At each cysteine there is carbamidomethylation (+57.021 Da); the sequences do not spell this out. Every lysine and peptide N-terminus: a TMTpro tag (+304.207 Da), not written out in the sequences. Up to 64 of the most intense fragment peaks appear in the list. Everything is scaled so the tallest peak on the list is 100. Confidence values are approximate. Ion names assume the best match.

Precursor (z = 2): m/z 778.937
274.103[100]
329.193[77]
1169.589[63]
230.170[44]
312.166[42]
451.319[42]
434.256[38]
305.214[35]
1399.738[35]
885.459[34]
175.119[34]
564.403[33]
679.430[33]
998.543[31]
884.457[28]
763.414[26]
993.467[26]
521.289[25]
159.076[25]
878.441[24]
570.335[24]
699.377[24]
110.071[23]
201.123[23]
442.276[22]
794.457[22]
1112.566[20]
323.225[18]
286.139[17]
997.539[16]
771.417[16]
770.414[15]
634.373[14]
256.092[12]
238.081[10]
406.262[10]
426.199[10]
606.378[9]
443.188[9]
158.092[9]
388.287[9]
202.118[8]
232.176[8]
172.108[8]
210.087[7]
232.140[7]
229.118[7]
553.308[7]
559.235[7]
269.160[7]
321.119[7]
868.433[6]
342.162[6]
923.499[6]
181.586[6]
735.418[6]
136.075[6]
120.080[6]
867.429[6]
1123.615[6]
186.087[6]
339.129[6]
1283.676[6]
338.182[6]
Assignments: 305.214 cleaved tag, 406.262 a1, 434.256 b1, 451.319 y1, 521.289 b2, 553.308 y7-H2O 2+, 564.403 y2, 606.378 a3, 634.373 b3, 679.430 y3, 735.418 a4, 763.414 b4, 794.457 y4, 878.441 b5, 923.499 y5, 993.467 b6, 1123.615 y7
Interpretation: ESLEN(deam)DLK, almost certain, 99%
Mods: deamidation on N5
Elemental formula: C55[13C]14H115N11[15N]4O24
Theoretical neutral mass: 1555.8590 Da
Explained intensity: 28%
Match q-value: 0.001
Precursor neutral mass: 1555.859 Da

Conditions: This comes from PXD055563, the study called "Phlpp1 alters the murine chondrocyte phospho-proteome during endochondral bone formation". The sample was sourced from Mus musculus. Digestion: trypsin. Instrument | Orbitrap Fusion Lumos.